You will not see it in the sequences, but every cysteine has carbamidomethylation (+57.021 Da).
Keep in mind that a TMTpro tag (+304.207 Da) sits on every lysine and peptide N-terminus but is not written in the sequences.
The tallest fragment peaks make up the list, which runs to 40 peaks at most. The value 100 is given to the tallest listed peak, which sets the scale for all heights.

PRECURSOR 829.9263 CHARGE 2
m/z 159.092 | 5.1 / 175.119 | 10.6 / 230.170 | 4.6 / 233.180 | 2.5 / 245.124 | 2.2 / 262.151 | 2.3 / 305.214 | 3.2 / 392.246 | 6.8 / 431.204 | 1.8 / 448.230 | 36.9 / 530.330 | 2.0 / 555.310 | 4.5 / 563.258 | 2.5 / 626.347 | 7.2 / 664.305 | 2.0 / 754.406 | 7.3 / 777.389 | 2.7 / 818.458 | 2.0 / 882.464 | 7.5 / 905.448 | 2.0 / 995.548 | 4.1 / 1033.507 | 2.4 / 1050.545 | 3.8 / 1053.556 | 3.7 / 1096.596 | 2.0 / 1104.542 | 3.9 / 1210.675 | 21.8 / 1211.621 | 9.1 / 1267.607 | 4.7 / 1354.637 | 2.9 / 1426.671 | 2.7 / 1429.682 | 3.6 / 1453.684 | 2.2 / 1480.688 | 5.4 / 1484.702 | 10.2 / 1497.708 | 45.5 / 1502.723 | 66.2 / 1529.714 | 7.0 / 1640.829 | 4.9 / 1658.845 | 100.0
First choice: SYAQQLTDWSR
Probability: 99%
Mods: only the fixed ones; Molecular formula: C67[13C]7H112N18[15N]2O23; Precursor error: -0.3 ppm; Bond coverage: 10 of 10; Observed mass: 1657.838 Da; Order not shown by the fragments: none
Marked peaks:
m/z 159.092 | 5.1 imm(W) / 175.119 | 10.6 y1 / 230.170 | 4.6 unknown / 233.180 | 2.5 unknown / 245.124 | 2.2 y2-NH3 / 262.151 | 2.3 y2 / 305.214 | 3.2 whole tag / 392.246 | 6.8 b1 / 431.204 | 1.8 y3-NH3 / 448.230 | 36.9 y3 / 530.330 | 2.0 unknown / 555.310 | 4.5 b2 / 563.258 | 2.5 y4 / 626.347 | 7.2 b3 / 664.305 | 2.0 y5 / 754.406 | 7.3 b4 / 777.389 | 2.7 y6 / 818.458 | 2.0 unknown / 882.464 | 7.5 b5 / 905.448 | 2.0 y7 / 995.548 | 4.1 b6 / 1033.507 | 2.4 y8 / 1050.545 | 3.8 unknown / 1053.556 | 3.7 unknown / 1096.596 | 2.0 b7 / 1104.542 | 3.9 y9 / 1210.675 | 21.8 unknown / 1211.621 | 9.1 b8 / 1267.607 | 4.7 y10 / 1354.637 | 2.9 unknown / 1426.671 | 2.7 unknown / 1429.682 | 3.6 unknown / 1453.684 | 2.2 unknown / 1480.688 | 5.4 unknown / 1484.702 | 10.2 unknown / 1497.708 | 45.5 unknown / 1502.723 | 66.2 unknown / 1529.714 | 7.0 unknown / 1640.829 | 4.9 unknown / 1658.845 | 100.0 precursor

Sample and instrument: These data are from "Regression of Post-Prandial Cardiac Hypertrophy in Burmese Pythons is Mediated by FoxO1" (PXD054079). This one is from Python bivittatus. The sample: material: heart ventricle tissue; mixed: pooled feeding timepoints (TMT multiplex). Enzyme used for proteolysis: trypsin. Which instrument? Q Exactive HF-X. Fragments with a clear isotope pattern were recalculated as singly charged ions.